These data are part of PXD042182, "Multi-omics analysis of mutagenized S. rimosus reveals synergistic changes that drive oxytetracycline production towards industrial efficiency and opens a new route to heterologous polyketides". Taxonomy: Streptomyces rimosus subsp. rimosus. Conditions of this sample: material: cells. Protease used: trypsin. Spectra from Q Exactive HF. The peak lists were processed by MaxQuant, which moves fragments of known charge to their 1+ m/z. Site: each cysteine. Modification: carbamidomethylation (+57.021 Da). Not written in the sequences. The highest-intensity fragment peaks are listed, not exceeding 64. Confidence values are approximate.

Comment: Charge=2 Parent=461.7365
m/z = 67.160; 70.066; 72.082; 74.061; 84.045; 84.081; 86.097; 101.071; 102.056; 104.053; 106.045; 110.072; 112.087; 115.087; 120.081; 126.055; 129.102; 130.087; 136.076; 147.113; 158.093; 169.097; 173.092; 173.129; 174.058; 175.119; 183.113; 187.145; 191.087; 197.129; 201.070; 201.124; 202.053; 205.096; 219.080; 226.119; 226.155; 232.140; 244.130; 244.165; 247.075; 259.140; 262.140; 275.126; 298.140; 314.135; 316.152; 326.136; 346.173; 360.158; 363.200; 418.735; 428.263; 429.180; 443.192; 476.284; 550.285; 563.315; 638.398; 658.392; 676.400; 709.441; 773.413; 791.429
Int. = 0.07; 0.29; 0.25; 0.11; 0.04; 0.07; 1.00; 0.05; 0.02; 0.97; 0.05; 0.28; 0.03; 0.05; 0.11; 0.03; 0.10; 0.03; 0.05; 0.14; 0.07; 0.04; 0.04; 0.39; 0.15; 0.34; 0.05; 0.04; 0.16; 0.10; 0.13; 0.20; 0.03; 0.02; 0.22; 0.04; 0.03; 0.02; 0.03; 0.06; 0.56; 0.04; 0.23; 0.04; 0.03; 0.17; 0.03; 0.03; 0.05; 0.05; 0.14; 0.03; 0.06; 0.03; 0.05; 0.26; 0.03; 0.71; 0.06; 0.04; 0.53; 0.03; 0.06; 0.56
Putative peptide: MDLSLSTR (confident)
Chemical formula: C37H67N11O14S; Precursor error: -0.6 ppm; Backbone bonds with an ion: 6 of 7; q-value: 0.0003; Protein: Anti-sigma factor antagonist (rsbV5, A0ABY3Z156); Residues whose order the peaks leave open: S6-T7
Assignments: 175.119: y(1), 363.200: y(3), 476.284: y(4), 563.315: y(5), 676.400: y(6), 791.429: y(7), 247.075: b(2), 360.158: b(3), 158.093: y(1)-NH3, 259.140: y(2)-NH3, 346.173: y(3)-NH3, 658.392: y(6)-H2O, 773.413: y(7)-H2O, 429.180: b(4)-H2O, 219.080: a(2), 173.129: internal LS-CO, 183.113: internal LS-H2O, 201.124: internal LS, 298.140: internal DLS-H2O, 316.152: internal DLS, 74.061: immonium T, 86.097: immonium L/I, 104.053: immonium M, 112.087: immonium R-NH3